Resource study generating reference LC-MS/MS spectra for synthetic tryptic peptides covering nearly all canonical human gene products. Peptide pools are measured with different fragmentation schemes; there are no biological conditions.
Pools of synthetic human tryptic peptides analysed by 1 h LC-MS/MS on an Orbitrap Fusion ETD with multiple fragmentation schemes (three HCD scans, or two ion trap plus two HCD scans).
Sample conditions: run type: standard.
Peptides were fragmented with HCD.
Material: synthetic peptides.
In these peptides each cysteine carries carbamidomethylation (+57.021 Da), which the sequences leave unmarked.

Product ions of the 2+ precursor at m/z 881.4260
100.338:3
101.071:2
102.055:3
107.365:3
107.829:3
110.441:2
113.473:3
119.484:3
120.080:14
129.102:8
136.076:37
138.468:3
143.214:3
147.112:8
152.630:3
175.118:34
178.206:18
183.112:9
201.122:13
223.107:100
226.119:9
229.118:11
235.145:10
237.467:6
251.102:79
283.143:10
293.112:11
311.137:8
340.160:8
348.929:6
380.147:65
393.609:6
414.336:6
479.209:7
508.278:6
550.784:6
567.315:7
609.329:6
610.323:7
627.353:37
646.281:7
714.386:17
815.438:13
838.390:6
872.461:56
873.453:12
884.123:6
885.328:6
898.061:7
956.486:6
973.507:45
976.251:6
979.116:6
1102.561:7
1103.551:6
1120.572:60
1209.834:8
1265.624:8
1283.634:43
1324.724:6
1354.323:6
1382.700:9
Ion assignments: 223.11 is a2, 251.10 is b2, 380.15 is b3, 1120.57 is y10, 872.46 is y8, 973.51 is y9, 1283.63 is y11, 627.35 is y5, 136.08 is immonium Y, 175.12 is y1, 714.39 is y6, 120.08 is immonium F, 815.44 is y7, 201.12 is int EV-CO, 229.12 is int EV, 293.11 is int YE, 283.14 is int YF-CO, 226.12 is int PQ, 1382.70 is y12, 311.14 is int YF, 340.16 is int PQN, 1265.62 is y11-H2O, 479.21 is b4, 610.32 is y5-NH3, 1102.56 is y10-H2O, 956.49 is y9-NH3, 1103.55 is y10-NH3, 102.06 is immonium E, 101.07 is immonium Q
First choice: SYEVYFTGTSPQNLR (confident)
Mods: none
Chemical formula: C79H116N20O26
Theoretical neutral mass: 1760.8370 Da
Mass error: +0.3 ppm
Matched intensity: 78%
Backbone bonds with an ion: 10 of 14
Precursor neutral mass: 1760.837 Da